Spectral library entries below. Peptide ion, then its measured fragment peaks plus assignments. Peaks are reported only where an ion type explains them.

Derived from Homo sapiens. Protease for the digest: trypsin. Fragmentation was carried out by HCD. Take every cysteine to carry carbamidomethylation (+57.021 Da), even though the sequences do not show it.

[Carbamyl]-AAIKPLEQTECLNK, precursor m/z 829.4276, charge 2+
129.102,999 "y1-H2O"
130.086,73 "y1-NH3"
147.113,152 "y1"
158.093,133 "a2"
186.088,814 "b2"
243.145,119 "y2-H2O"
244.129,68 "y2-NH3"
261.156,201 "y2"
271.177,230 "a3"
299.172,230 "b3"
340.187,95 "internal-PLE"
357.213,60 "y3-NH3"
359.156,68 "internal-EQT"
371.193,61 "internal-LEQ"
374.240,86 "y3"
468.245,139 "internal-PLEQ"
534.271,174 "y4"
663.313,99 "y5"
680.357,102 "y11²⁺"
698.336,81 "internal-PLEQTE"
764.361,99 "y6"
892.423,65 "y7"
1021.461,103 "y8"
1134.547,78 "y9"
1213.589,81 "y10-H2O"
1214.577,113 "y10-NH3"
1231.599,807 "y10"
1359.694,147 "y11"
Certainty: probable

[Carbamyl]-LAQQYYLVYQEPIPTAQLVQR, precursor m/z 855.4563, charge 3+
101.072,192 "immonium Q"
102.056,62 "immonium E"
129.103,286 "a1"
136.076,500 "immonium Y"
157.098,288 "b1"
171.113,84 "internal-PT-CO"
175.120,101 "y1"
181.097,106 "internal-PT-H2O"
183.150,266 "internal-PI-CO"
199.108,56 "internal-PT"
200.103,97 "internal-AQ"
211.145,105 "internal-PI"
228.135,171 "b2"
240.098,75 "internal-QE-H2O"
257.126,117 "internal-QQ"
258.110,122 "internal-QE"
292.130,228 "internal-QY"
303.179,70 "y2"
313.187,51 "internal-AQL"
328.161,86 "internal-AQQ"
356.193,92 "b3"
402.246,59 "y3"
421.173,117 "internal-YQE"
440.220,49 "internal-YYL"
455.195,57 "internal-QYY"
456.768,459 "y8²⁺"
484.252,153 "b4"
511.288,46 "internal-PTAQL"
515.332,60 "y4"
647.315,281 "b5"
714.427,95 "y6"
810.377,141 "b6"
912.528,999 "y8"
923.460,89 "b7"
1022.523,82 "b8"
1122.663,667 "y10"
1251.704,147 "y11"
1379.753,65 "y12"
Certainty: secure

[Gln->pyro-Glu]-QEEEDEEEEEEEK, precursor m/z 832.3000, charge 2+
129.102,91 "y1-H2O"
130.086,67 "y1-NH3"
147.113,166 "y1"
241.082,999 "b2"
245.077,171 "internal-ED"
259.092,604 "internal-EE"
276.153,111 "y2"
352.114,154 "b3-H2O"
356.108,193 "internal-EED-H2O"
370.125,472 "b3"
374.120,350 "internal-EED"
387.186,124 "y3-H2O"
388.137,116 "internal-EEE"
405.198,148 "y3"
499.167,125 "b4"
534.243,363 "y4"
596.183,151 "b5-H2O"
614.194,156 "b5"
645.281,108 "y5-H2O"
663.285,444 "y5"
774.323,177 "y6-H2O"
792.331,655 "y6"
854.264,105 "b7-H2O"
872.267,108 "b7"
921.368,868 "y7"
1032.403,140 "y8-H2O"
1050.409,388 "y8"
1165.424,579 "y9"
1276.458,135 "y10-H2O"
Certainty: secure

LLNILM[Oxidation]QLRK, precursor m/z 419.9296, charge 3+
101.071,244 "immonium Q"
112.087,99 "immonium R-NH3"
129.102,390 "y1-H2O"
130.086,150 "y1-NH3"
147.113,218 "y1"
199.181,999 "a2"
200.139,922 "y3-NH3²⁺"
227.175,288 "b2"
303.213,67 "y2"
341.218,172 "b3"
370.743,123 "y6-CH4SO²⁺"
402.742,277 "y6²⁺"
427.282,73 "y7-CH4SO²⁺"
459.282,134 "y7²⁺"
484.307,159 "y8-CH4SO²⁺"
516.305,367 "y8²⁺"
540.849,85 "y9-CH4SO²⁺"
544.356,154 "y4"
572.849,150 "y9²⁺"
627.392,243 "y5-CH4SO"
691.392,212 "y5"
740.477,361 "y6-CH4SO"
804.478,319 "y6"
Certainty: secure

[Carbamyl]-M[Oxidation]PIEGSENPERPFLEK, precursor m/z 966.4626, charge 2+
191.049,114 "b1"
258.146,26 "y2-H2O"
276.156,48 "y2"
340.187,109 "internal-PIE"
401.182,24 "b3"
536.310,31 "y4"
633.356,176 "y5"
766.373,36 "y13²⁺"
789.464,103 "y6"
862.930,49 "y15-NH3²⁺"
871.443,727 "y15²⁺"
871.943,999 "y15²⁺ iso1"
934.466,193 "parent-CH4SO²⁺"
957.954,143 "parent-NH3²⁺"
1015.560,236 "y8"
1129.607,161 "y9"
1258.633,103 "y10"
1345.686,42 "y11"
1346.680,44 "y11 iso1"
1402.706,220 "y12"
1514.742,47 "y13-NH3"
1531.727,184 "y13"
1532.737,229 "y13 iso1"
1741.863,97 "y15"
1742.879,147 "y15 iso1"
Certainty: secure